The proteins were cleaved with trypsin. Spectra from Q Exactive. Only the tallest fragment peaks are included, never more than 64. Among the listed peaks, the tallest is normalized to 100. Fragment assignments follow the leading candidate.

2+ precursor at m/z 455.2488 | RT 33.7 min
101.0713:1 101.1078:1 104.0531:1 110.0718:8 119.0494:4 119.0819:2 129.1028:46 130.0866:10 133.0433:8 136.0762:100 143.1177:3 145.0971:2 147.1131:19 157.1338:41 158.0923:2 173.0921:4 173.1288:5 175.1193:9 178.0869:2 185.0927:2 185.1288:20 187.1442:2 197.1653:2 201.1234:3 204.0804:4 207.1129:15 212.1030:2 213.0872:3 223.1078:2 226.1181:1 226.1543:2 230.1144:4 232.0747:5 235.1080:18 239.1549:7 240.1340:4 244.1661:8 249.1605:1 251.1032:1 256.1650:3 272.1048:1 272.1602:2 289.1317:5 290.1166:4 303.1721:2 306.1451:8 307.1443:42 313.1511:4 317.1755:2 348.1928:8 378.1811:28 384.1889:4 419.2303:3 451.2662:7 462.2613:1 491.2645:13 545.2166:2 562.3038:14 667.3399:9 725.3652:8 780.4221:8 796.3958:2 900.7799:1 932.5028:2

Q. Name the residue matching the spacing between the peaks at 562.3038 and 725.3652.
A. That is a gap of 163.0614, so it matches tyrosine (Y) (residue mass 163.0633).

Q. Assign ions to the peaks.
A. 147.1131 (y(1)) | 307.1443 (y(2)) | 378.1811 (y(3)) | 491.2645 (y(4)) | 562.3038 (y(5)) | 725.3652 (y(6)) | 185.1288 (b(2)) | 348.1928 (b(3)) | 419.2303 (b(4)) | 129.1028 (y(1)-H2O) | 130.0866 (y(1)-NH3) | 289.1317 (y(2)-H2O) | 290.1166 (y(2)-NH3) | 157.1338 (a(2)) | 204.0804 (int(AC(+57.02)-CO)) | 207.1129 (int(AY-CO)) | 232.0747 (int(AC(+57.02))) | 235.1080 (int(AY)) | 256.1650 (int(ALA)) | 306.1451 (int(AYA)) | 101.1078 (Imm-K) | 133.0433 (Imm-C(cam)) | 136.0762 (Imm-Y)

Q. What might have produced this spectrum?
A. LAYALAC(+57.02)K
How sure: confident

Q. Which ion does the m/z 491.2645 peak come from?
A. The ion y(4) accounts for m/z 491.2645: the last 4 residues (LACK), charge 1+.

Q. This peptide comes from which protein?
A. Aromatic amino acid beta-eliminating lyase/threonine aldolase domain-containing protein (HMPREF9195_01468, A0AA87NLP8, Treponema medium), residues 182 to 189.

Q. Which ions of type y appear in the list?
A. y1, y2, y3, y4, y5 and y6.